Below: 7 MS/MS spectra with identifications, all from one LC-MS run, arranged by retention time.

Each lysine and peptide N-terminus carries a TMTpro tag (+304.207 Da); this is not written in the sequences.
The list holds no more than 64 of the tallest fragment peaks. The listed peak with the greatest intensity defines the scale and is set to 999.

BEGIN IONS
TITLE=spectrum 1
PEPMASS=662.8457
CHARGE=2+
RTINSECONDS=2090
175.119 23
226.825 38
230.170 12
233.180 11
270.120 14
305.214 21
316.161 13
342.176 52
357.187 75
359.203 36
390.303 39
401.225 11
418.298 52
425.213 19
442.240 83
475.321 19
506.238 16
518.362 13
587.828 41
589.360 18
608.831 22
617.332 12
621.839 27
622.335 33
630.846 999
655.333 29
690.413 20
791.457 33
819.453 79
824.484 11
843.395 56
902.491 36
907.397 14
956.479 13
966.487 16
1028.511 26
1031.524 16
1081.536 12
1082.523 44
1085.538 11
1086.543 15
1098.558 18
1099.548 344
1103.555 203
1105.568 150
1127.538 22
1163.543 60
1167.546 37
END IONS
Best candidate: IGNTEM[Oxidation]PSR
Est. probability: 90%
Theoretical neutral mass: 1323.6777 Da
Precursor mass error: -0.7 ppm
Matched intensity: 54%
Precursor neutral mass: 1323.677 Da
Ion assignments: 630.846 -> parent-CH4SO^2; 442.240 -> y4-CH4SO; 819.453 -> b5; 843.395 -> y8-CH4SO; 342.176 -> y3-NH3; 418.298 -> b1; 390.303 -> a1; 359.203 -> y3; 902.491 -> b6-CH4SO; 791.457 -> a5; 175.119 -> y1; 305.214 -> intact tag; 690.413 -> b4; 475.321 -> b2; 589.360 -> b3; 966.487 -> b6; 506.238 -> y4; 907.397 -> y8

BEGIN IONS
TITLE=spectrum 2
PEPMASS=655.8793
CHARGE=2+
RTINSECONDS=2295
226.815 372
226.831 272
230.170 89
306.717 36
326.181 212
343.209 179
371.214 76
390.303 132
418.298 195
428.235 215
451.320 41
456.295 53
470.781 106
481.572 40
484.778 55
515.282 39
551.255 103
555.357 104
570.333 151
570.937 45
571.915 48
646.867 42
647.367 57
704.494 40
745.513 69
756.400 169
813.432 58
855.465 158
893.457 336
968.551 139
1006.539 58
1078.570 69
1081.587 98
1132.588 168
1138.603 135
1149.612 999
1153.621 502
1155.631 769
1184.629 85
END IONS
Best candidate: LHGENIPAR
Est. probability: 99%
Theoretical neutral mass: 1309.7427 Da
Precursor mass error: +1.0 ppm
Matched intensity: 35%
Precursor neutral mass: 1309.744 Da
Ion assignments: 893.457 -> y8; 428.235 -> b5^2; 326.181 -> y3-NH3; 418.298 -> b1; 343.209 -> y3; 756.400 -> y7; 855.465 -> b5; 570.333 -> y5; 968.551 -> b6; 390.303 -> a1; 555.357 -> b2; 371.214 -> b4^2; 647.367 -> parent-NH3^2; 484.778 -> b6^2; 456.295 -> y4; 646.867 -> parent-H2O^2

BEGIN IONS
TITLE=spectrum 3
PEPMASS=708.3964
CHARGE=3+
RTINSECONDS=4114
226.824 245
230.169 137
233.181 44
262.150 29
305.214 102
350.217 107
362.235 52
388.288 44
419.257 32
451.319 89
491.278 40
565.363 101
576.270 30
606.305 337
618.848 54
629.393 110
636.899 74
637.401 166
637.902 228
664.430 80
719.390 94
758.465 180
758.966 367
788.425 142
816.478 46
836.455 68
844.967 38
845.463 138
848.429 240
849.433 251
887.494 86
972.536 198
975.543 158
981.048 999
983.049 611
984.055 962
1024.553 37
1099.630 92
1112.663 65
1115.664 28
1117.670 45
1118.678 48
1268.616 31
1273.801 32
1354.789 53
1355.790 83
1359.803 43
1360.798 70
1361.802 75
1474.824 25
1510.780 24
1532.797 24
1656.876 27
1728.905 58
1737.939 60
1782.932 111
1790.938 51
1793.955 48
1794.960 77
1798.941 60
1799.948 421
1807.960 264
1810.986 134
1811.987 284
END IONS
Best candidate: GGPILLDEHVVIQGESR
Est. probability: 90%
Theoretical neutral mass: 2122.1707 Da
Precursor mass error: -1.6 ppm
Matched intensity: 9%
Precursor neutral mass: 2122.167 Da
Ion assignments: 788.425 -> y7; 629.393 -> b4; 305.214 -> intact tag; 1099.630 -> b8; 887.494 -> y8; 618.848 -> b9^2; 362.235 -> b1; 1024.553 -> y9; 419.257 -> b2; 1268.616 -> y11; 576.270 -> y5; 262.150 -> y2
Another precursor seems to contribute: GEDIEPLRLEVNK [z=3] - 451.319 -> y1; 491.278 -> b2; 565.363 -> y2; 606.305 -> b3; 664.430 -> y3; 719.390 -> b4; 848.429 -> b5

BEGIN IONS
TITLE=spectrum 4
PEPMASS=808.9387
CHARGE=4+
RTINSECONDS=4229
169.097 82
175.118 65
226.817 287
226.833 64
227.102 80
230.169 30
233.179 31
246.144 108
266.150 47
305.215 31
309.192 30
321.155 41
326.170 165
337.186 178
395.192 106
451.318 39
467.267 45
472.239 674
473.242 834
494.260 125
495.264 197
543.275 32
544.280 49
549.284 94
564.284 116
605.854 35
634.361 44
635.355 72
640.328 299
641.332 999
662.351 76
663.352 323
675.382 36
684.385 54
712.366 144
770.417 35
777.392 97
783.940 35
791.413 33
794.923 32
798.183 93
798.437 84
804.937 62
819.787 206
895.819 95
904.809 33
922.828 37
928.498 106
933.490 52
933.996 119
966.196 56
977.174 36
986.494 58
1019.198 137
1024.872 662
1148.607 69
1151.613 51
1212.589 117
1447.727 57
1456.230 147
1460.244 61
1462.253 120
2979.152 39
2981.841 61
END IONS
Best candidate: EDLDKGTPTVISRPESEFTAIYR
Est. probability: 90%
Theoretical neutral mass: 3231.7273 Da
Precursor mass error: -0.5 ppm
Matched intensity: 8%
Precursor neutral mass: 3231.726 Da
Ion assignments: 1212.589 -> y10; 777.392 -> b4; 549.284 -> b2; 175.118 -> y1; 986.494 -> y8; 684.385 -> b7^2; 933.490 -> y16^2; 321.155 -> y2-NH3; 675.382 -> b7-H2O^2; 770.417 -> y6; 305.215 -> intact tag

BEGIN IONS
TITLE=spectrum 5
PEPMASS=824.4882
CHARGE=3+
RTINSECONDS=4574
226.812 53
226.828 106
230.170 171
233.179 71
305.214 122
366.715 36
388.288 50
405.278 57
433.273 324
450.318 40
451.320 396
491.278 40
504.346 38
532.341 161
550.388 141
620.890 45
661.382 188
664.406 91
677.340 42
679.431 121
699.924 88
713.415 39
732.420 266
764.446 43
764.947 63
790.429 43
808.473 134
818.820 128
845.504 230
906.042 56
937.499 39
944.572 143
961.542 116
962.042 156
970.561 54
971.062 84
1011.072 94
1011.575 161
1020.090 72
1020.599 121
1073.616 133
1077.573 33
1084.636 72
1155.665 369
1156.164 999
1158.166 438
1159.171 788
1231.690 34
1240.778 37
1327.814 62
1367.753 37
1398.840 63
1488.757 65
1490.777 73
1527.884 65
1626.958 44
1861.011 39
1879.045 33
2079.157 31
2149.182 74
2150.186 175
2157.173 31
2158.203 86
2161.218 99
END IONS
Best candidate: QVEALVEASKEEVK
Est. probability: 99%
Theoretical neutral mass: 2470.4464 Da
Precursor mass error: -1.5 ppm
Matched intensity: 50%
Precursor neutral mass: 2470.443 Da
Ion assignments: 451.320 -> y1; 433.273 -> b1; 732.420 -> b4; 845.504 -> b5; 661.382 -> b3; 532.341 -> b2; 1011.575 -> y13-NH3^2; 962.042 -> y12-NH3^2; 944.572 -> b6; 550.388 -> y2; 808.473 -> y4; 1073.616 -> b7; 818.820 -> parent-NH3^3; 305.214 -> intact tag; 679.431 -> y3; 1020.599 -> y13^2 isotope; 961.542 -> b12^2; 1011.072 -> b13^2; 664.406 -> y6^2; 699.924 -> y7^2; 971.062 -> y12^2 isotope; 1020.090 -> y13^2; 1527.884 -> y8; 1398.840 -> y7; 764.947 -> y8^2 isotope; 1327.814 -> y6; 405.278 -> a1; 906.042 -> y11^2; 970.561 -> y12^2; 620.890 -> y5^2; 1626.958 -> y9; 764.446 -> y8^2; 504.346 -> a2; 1240.778 -> y5; 1231.690 -> b9
Another precursor seems to contribute: ADGELFFDK [z=2] - 491.278 -> b2; 677.340 -> b4; 713.415 -> y3; 790.429 -> b5; 937.499 -> b6

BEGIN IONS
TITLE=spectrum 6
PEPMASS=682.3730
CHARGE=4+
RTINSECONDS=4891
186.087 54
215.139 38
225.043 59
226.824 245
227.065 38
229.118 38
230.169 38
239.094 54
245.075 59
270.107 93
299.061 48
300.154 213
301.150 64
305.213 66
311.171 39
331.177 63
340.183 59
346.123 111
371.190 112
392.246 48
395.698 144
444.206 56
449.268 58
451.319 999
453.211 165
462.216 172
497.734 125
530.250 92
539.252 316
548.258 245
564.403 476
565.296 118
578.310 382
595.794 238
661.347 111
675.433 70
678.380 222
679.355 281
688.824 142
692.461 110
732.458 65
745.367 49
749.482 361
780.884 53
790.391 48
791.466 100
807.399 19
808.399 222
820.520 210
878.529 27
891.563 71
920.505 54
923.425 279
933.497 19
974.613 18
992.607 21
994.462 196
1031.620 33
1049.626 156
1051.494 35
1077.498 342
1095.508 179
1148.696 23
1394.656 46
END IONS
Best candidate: SGETEDATIADLAVGTAAGQIK
Est. probability: 99%
Theoretical neutral mass: 2725.4631 Da
Precursor mass error: -0.1 ppm
Matched intensity: 64%
Precursor neutral mass: 2725.463 Da
Ion assignments: 451.319 -> y1; 564.403 -> y2; 578.310 -> b3; 749.482 -> y4; 1077.498 -> b8-H2O; 679.355 -> b4; 923.425 -> b6; 808.399 -> b5; 300.154 -> IAD internal; 820.520 -> y5; 994.462 -> b7; 1095.508 -> b8; 1049.626 -> y8; 371.190 -> ADLA internal; 661.347 -> b4-H2O; 346.123 -> TED internal; 692.461 -> y3; 891.563 -> y6; 675.433 -> y3-NH3; 305.213 -> intact tag; 732.458 -> y4-NH3; 301.150 -> GTAA internal; 245.075 -> ED internal; 449.268 -> b2; 186.087 -> GQ internal; 392.246 -> b1; 790.391 -> b5-H2O; 1394.656 -> b11; 215.139 -> TI internal; 229.118 -> DL internal; 227.065 -> ED-H2O internal; 1031.620 -> y8-H2O; 1148.696 -> y9; 992.607 -> y7

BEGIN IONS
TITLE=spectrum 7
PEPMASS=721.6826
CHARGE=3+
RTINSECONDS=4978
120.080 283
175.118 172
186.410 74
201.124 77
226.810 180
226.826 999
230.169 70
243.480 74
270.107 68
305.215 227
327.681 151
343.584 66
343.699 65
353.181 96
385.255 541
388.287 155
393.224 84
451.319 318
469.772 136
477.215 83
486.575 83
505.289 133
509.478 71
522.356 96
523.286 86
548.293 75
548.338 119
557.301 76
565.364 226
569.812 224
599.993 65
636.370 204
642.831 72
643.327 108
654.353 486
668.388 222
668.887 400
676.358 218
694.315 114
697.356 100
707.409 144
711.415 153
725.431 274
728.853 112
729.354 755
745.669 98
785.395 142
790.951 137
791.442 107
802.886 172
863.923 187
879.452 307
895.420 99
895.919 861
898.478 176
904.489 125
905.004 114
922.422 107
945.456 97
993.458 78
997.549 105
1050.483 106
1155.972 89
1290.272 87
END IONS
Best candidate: MSLAGDFSGADIDADAFR
Est. probability: 90%
Theoretical neutral mass: 2162.0275 Da
Precursor mass error: -0.7 ppm
Matched intensity: 16%
Precursor neutral mass: 2162.026 Da
Ion assignments: 879.452 -> b6; 120.080 -> imm F; 305.215 -> intact tag; 636.370 -> b3; 175.118 -> y1; 707.409 -> b4; 694.315 -> y6; 922.422 -> y8; 1050.483 -> y10; 523.286 -> b2; 393.224 -> y3; 993.458 -> y9

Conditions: Digestion of the proteins employed trypsin. Mass spectrometer: Orbitrap Fusion Lumos.